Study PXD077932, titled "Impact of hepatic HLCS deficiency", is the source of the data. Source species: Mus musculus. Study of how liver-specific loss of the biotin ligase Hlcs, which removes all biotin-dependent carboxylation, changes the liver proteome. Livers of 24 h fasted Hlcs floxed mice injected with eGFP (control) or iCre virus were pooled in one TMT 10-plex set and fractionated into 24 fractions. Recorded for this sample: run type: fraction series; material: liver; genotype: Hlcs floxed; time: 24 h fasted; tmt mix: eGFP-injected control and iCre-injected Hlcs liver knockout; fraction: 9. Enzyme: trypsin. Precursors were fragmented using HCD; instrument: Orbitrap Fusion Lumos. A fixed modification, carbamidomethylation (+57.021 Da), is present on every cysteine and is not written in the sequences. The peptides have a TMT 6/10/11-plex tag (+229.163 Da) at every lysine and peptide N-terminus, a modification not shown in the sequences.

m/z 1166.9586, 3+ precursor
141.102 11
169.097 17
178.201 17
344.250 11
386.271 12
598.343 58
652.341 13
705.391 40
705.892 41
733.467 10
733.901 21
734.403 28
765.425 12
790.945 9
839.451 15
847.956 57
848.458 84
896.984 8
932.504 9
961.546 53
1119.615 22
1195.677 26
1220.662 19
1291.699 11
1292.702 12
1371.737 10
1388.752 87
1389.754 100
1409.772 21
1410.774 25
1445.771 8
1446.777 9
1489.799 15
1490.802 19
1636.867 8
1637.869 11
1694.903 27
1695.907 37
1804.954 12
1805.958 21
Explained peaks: int. PA-CO = 141.102, int. PA = 169.097, b1 = 386.271, b8++ = 598.343, y6 = 652.341, b10++ = 705.391, b10++ 13C = 705.892, b4 = 733.467, b11++ = 733.901, b11++ 13C = 734.403, y7 = 765.425, b13++ = 847.956, b13++ 13C = 848.458, y9 = 961.546, y11 = 1119.615, b8 = 1195.677, y12 = 1220.662, y13 = 1291.699, y13 13C = 1292.702, y14-NH3 = 1371.737, y14 = 1388.752, y14 13C = 1389.754, b10 = 1409.772, b10 13C = 1410.774, y15 = 1489.799, y15 13C = 1490.802, y16 = 1636.867, y16 13C = 1637.869, b13 = 1694.903, b13 13C = 1695.907, y18 = 1804.954, y18 13C = 1805.958
Match: RPIHLSFDVDGLDPAFTPATGTPVLGGLSYR
Probability: 0.99
Mods: only the fixed ones
Precursor mass error: +0.9 ppm
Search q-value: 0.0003
Source protein: Arginase-1 (Arg1, Q61176)
Position in protein: 225-255
Species: Mus musculus
Measured neutral mass: 3497.854 Da